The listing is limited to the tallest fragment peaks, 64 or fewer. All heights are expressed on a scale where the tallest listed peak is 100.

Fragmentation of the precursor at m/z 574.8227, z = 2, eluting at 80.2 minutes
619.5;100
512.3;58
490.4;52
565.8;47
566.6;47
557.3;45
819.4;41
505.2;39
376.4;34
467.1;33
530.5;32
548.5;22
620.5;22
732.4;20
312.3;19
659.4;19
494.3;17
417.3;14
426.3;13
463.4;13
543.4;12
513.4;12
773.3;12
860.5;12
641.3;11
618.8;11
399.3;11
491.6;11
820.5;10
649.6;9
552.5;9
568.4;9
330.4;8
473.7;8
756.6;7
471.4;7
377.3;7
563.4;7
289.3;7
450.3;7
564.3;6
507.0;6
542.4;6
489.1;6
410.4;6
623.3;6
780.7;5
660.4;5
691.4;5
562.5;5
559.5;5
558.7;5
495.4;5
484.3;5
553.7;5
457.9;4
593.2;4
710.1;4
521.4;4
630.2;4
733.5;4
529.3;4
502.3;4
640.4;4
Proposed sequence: DTISIENK(tmt) [0.99]
Modifications: a TMT 6/10/11-plex tag on K8
Molecular formula: C46[13C]4H86N11[15N]O18
Bonds covered: 6 of 7
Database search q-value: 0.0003
Source protein: Peptidyl-prolyl cis-trans isomerase FKBP9 (Fkbp9, Q9Z247)
Location: 258-265
Organism: Mus musculus
Neutral mass: 1147.631 Da
Order not shown by the fragments: D1-T2
Labelled peaks: 312.3 -> b3-H2O | 330.4 -> b3 | 376.4 -> y1 | 377.3 -> y1 13C | 399.3 -> b4-H2O | 417.3 -> b4 | 467.1 -> y6^2 | 490.4 -> y2 | 491.6 -> y2 13C | 512.3 -> b5-H2O | 513.4 -> b5-H2O 13C | 530.5 -> b5 | 565.8 -> precursor-H2O^2 | 619.5 -> y3 | 620.5 -> y3 13C | 641.3 -> b6-H2O | 659.4 -> b6 | 660.4 -> b6 13C | 732.4 -> y4 | 733.5 -> y4 13C | 773.3 -> b7 | 819.4 -> y5 | 820.5 -> y5 13C

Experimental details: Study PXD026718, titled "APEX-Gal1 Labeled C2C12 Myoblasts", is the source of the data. The specimen is from Mus musculus. The sample: strain: C2C12; material: myoblast cells; treatment: APEX-galectin-1 proximity labeling; extract: streptavidin enrichment of biotinylated proteins. Digestion enzyme: trypsin. Fragment spectra were generated by CID and measured on Orbitrap Fusion. Expect fragment mass errors of up to 0.5 m/z.